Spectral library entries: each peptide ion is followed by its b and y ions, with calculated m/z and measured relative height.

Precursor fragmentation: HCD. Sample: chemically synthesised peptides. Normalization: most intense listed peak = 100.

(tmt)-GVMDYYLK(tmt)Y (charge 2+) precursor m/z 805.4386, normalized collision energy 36
- 287.192 -> I=20 "b(1)"
- 386.260 -> I=26 "b(2)"
- 517.301 -> I=15 "b(3)"
- 539.339 -> I=32 "y(2)"
- 632.328 -> I=100 "b(4)"
- 652.423 -> I=27 "y(3)"
- 714.902 -> I=33 "b(8)^2"
- 795.391 -> I=38 "b(5)"
- 815.486 -> I=21 "y(4)"
- 958.454 -> I=53 "b(6)"
- 978.550 -> I=44 "y(5)"
- 1071.538 -> I=34 "b(7)"
- 1093.577 -> I=14 "y(6)"
- 1224.617 -> I=20 "y(7)"
- 1323.686 -> I=5 "y(8)"

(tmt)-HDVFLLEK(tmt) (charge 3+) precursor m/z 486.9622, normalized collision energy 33
- 184.118 -> I=1 "b(1)^2"
- 241.632 -> I=10 "b(2)^2"
- 291.166 -> I=33 "b(3)^2"
- 309.705 -> I=4 "y(3)^2"
- 364.700 -> I=26 "b(4)^2"
- 367.229 -> I=6 "b(1)"
- 376.276 -> I=51 "y(1)"
- 421.242 -> I=5 "b(5)^2"
- 482.256 -> I=38 "b(2)"
- 505.318 -> I=100 "y(2)"
- 581.324 -> I=59 "b(3)"
- 618.402 -> I=65 "y(3)"
- 728.393 -> I=57 "b(4)"
- 731.486 -> I=13 "y(4)"
- 841.477 -> I=17 "b(5)"
- 878.555 -> I=2 "y(5)"
- 954.561 -> I=1 "b(6)"

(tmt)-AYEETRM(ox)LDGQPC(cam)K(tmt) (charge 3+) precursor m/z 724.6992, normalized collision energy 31
- 301.207 -> I=11 "b(1)"
- 317.183 -> I=22 "y(3)^2"
- 490.256 -> I=11 "b(6)^2"
- 633.359 -> I=67 "y(3)"
- 677.829 -> I=78 "b(9)^2"
- 722.356 -> I=44 "b(4)"
- 725.871 -> I=33 "y(10)^2"
- 770.369 -> I=11 "b(11)^2"
- 818.439 -> I=100 "y(5)"

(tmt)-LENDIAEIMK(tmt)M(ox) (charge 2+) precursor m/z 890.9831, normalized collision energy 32
- 343.254 -> I=33 "b(1)"
- 472.297 -> I=33 "b(2)"
- 654.352 -> I=11 "y(3)"
- 701.367 -> I=100 "b(4)"
- 767.436 -> I=11 "y(4)"
- 808.460 -> I=89 "b(10)^2"
- 814.451 -> I=33 "b(5)"
- 885.488 -> I=22 "b(6)"
- 896.478 -> I=11 "y(5)"
- 967.515 -> I=11 "y(6)"
- 1014.531 -> I=56 "b(7)"
- 1080.599 -> I=22 "y(7)"
- 1127.615 -> I=33 "b(8)"
- 1258.655 -> I=22 "b(9)"
- 1309.669 -> I=11 "y(9)"
- 1438.712 -> I=11 "y(10)"

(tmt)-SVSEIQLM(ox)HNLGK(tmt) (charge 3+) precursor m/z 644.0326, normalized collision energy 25
- 317.202 -> I=6 "b(1)"
- 376.276 -> I=25 "y(1)"
- 399.245 -> I=83 "y(5)^2"
- 416.271 -> I=4 "b(2)"
- 433.297 -> I=100 "y(2)"
- 472.763 -> I=35 "y(6)^2"
- 529.305 -> I=31 "y(7)^2"
- 546.381 -> I=77 "y(3)"
- 593.334 -> I=6 "y(8)^2"
- 632.345 -> I=48 "b(4)"
- 635.837 -> I=62 "b(9)^2"
- 649.876 -> I=17 "y(9)^2"
- 660.424 -> I=100 "y(4)"
- 692.858 -> I=96 "b(10)^2"
- 745.429 -> I=31 "b(5)"
- 749.400 -> I=75 "b(11)^2"
- 757.914 -> I=10 "y(11)^2"
- 777.911 -> I=17 "b(12)^2"
- 797.483 -> I=60 "y(5)"
- 873.488 -> I=58 "b(6)"
- 944.518 -> I=21 "y(6)"
- 986.572 -> I=35 "b(7)"
- 1133.607 -> I=52 "b(8)"

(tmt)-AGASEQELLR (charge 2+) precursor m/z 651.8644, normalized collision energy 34
- 175.119 -> I=100 "y(1)"
- 288.203 -> I=9 "y(2)"
- 301.207 -> I=39 "b(1)"
- 358.229 -> I=15 "b(2)"
- 401.287 -> I=46 "y(3)"
- 429.266 -> I=22 "b(3)"
- 516.298 -> I=14 "b(4)"
- 530.330 -> I=3 "y(4)"
- 645.341 -> I=45 "b(5)"
- 658.388 -> I=33 "y(5)"
- 773.399 -> I=20 "b(6)"
- 787.431 -> I=3 "y(6)"
- 874.463 -> I=17 "y(7)"
- 902.442 -> I=56 "b(7)"
- 945.500 -> I=6 "y(8)"
- 1002.521 -> I=28 "y(9)"
- 1015.526 -> I=31 "b(8)"
- 1128.610 -> I=21 "b(9)"

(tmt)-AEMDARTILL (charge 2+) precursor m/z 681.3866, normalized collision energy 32
- 245.186 -> I=6 "y(2)"
- 301.207 -> I=12 "b(1)"
- 430.250 -> I=8 "b(2)"
- 452.231 -> I=10 "b(6)^2"
- 502.755 -> I=6 "b(7)^2"
- 559.297 -> I=13 "b(8)^2"
- 561.290 -> I=3 "b(3)"
- 615.839 -> I=24 "b(9)^2"
- 676.317 -> I=100 "b(4)"
- 686.456 -> I=93 "y(6)"
- 747.354 -> I=3 "b(5)"
- 801.483 -> I=1 "y(7)"
- 932.523 -> I=5 "y(8)"
- 1061.566 -> I=4 "y(9)"

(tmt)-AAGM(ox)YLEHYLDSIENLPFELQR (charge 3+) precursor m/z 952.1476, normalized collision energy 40
- 175.119 -> I=42 "y(1)"
- 301.207 -> I=25 "b(1)"
- 303.178 -> I=12 "y(2)"
- 372.244 -> I=19 "b(2)"
- 416.262 -> I=33 "y(3)"
- 429.266 -> I=35 "b(3)"
- 545.304 -> I=10 "y(4)"
- 559.779 -> I=33 "b(8)^2"
- 576.301 -> I=56 "b(4)"
- 641.310 -> I=12 "b(9)^2"
- 692.373 -> I=8 "y(5)"
- 697.852 -> I=4 "b(10)^2"
- 739.365 -> I=71 "b(5)"
- 755.366 -> I=15 "b(11)^2"
- 789.425 -> I=100 "y(6)"
- 798.882 -> I=4 "b(12)^2"
- 852.449 -> I=31 "b(6)"
- 902.509 -> I=21 "y(7)"
- 981.491 -> I=75 "b(7)"
- 1016.552 -> I=40 "y(8)"
- 1118.550 -> I=4 "b(8)"
- 1145.595 -> I=37 "y(9)"
- 1155.569 -> I=2 "b(18)^2"
- 1258.679 -> I=15 "y(10)"
- 1345.711 -> I=48 "y(11)"
- 1460.738 -> I=31 "y(12)"
- 1573.822 -> I=29 "y(13)"
- 1736.885 -> I=15 "y(14)"
- 1873.944 -> I=4 "y(15)"

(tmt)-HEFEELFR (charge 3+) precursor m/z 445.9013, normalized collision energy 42
- 175.119 -> I=41 "y(1)"
- 184.118 -> I=19 "b(1)^2"
- 248.639 -> I=13 "b(2)^2"
- 322.187 -> I=21 "y(2)"
- 367.229 -> I=100 "b(1)"
- 386.695 -> I=2 "b(4)^2"
- 435.271 -> I=25 "y(3)"
- 496.272 -> I=52 "b(2)"
- 564.314 -> I=23 "y(4)"
- 643.340 -> I=5 "b(3)"
- 693.357 -> I=15 "y(5)"
- 772.383 -> I=3 "b(4)"
- 840.425 -> I=4 "y(6)"

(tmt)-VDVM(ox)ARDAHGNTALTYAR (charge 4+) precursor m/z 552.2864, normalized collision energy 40
- 175.119 -> I=53 "y(1)"
- 246.156 -> I=13 "y(2)"
- 329.239 -> I=10 "b(1)"
- 409.219 -> I=28 "y(3)"
- 414.215 -> I=24 "b(9)^3"
- 433.222 -> I=17 "b(10)^3"
- 444.266 -> I=51 "b(2)"
- 459.257 -> I=1 "b(6)^2"
- 471.237 -> I=26 "b(11)^3"
- 504.919 -> I=4 "b(12)^3"
- 510.267 -> I=90 "y(4)"
- 516.771 -> I=48 "b(7)^2"
- 528.598 -> I=2 "b(13)^3"
- 552.289 -> I=100 "b(8)^2"
- 620.819 -> I=15 "b(9)^2"
- 623.351 -> I=83 "y(5)"
- 649.330 -> I=14 "b(10)^2"
- 690.369 -> I=3 "b(4)"
- 694.388 -> I=45 "y(6)"
- 706.351 -> I=9 "b(11)^2"
- 761.406 -> I=3 "b(5)"
- 795.436 -> I=16 "y(7)"
- 909.479 -> I=9 "y(8)"
- 966.500 -> I=9 "y(9)"

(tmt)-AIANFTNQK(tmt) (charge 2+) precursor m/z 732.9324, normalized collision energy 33
- 301.207 -> I=100 "b(1)"
- 376.276 -> I=50 "y(1)"
- 414.291 -> I=90 "b(2)"
- 485.328 -> I=52 "b(3)"
- 504.334 -> I=25 "y(2)"
- 599.371 -> I=42 "b(4)"
- 618.377 -> I=29 "y(3)"
- 719.425 -> I=50 "y(4)"
- 746.440 -> I=31 "b(5)"
- 847.488 -> I=17 "b(6)"
- 866.493 -> I=27 "y(5)"
- 961.530 -> I=12 "b(7)"
- 980.536 -> I=35 "y(6)"
- 1051.573 -> I=60 "y(7)"
- 1089.589 -> I=12 "b(8)"
- 1164.657 -> I=27 "y(8)"